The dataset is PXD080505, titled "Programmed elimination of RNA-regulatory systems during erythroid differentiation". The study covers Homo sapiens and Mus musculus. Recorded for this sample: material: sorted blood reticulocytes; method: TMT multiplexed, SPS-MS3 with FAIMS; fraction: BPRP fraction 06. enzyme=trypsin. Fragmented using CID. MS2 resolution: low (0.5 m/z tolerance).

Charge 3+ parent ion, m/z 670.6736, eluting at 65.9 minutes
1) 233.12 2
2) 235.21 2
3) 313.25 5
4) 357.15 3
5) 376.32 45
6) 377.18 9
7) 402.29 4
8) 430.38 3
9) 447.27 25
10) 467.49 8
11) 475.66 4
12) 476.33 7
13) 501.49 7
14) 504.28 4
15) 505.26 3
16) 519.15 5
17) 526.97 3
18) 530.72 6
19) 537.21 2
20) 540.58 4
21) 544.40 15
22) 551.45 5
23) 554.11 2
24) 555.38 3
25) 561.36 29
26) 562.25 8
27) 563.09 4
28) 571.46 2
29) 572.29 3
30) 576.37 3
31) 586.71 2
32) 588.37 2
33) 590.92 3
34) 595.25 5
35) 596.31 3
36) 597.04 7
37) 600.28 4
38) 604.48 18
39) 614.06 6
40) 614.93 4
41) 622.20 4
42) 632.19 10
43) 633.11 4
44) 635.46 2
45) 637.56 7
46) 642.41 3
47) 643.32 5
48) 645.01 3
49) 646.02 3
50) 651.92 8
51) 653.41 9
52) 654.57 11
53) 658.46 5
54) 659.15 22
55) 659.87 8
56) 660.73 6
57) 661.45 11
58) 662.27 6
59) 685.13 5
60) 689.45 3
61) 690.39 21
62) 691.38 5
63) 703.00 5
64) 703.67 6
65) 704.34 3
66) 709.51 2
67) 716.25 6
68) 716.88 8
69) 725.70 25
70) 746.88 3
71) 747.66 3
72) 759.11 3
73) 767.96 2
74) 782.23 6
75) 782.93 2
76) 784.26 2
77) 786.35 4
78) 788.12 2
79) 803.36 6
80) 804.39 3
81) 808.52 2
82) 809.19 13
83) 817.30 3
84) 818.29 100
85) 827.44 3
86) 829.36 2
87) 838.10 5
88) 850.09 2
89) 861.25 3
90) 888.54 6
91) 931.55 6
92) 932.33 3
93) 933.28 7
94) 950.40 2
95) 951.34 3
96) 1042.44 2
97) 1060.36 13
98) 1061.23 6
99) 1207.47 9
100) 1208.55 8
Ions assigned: 376.32 (y1 +K[TMT6plex]), 447.27 (y2 +A), 561.36 (y3 +N), 690.39 (y4 +E), 803.36 (y5 +L), 654.57 (y9 2+), 632.19 (b6), 818.29 (b8 +AD), 1060.36 (b10 +LE), 1207.47 (b11 +F), 604.48 (b11 2+), 725.70 (b13 2+ +LE), 377.18 (y1 isotope), 562.25 (y3 isotope), 633.11 (b6 isotope), 691.38 (y4 isotope), 804.39 (y5 isotope), 1061.23 (b10 isotope), 1208.55 (b11 isotope)
Putative IDs:
1. SM[Oxidation]TPAQADLEFLENAK[TMT6plex] 99%
Modifications: oxidation on M2 and a TMT 6/10/11-plex tag on K16 | Molecular formula: C84[13C]4H141N20[15N]O30S | Calculated monoisotopic mass: 2008.9978 Da | Precursor error: +0.6 ppm | Intensity explained: 49% | Cleavages seen: 9 of 15 | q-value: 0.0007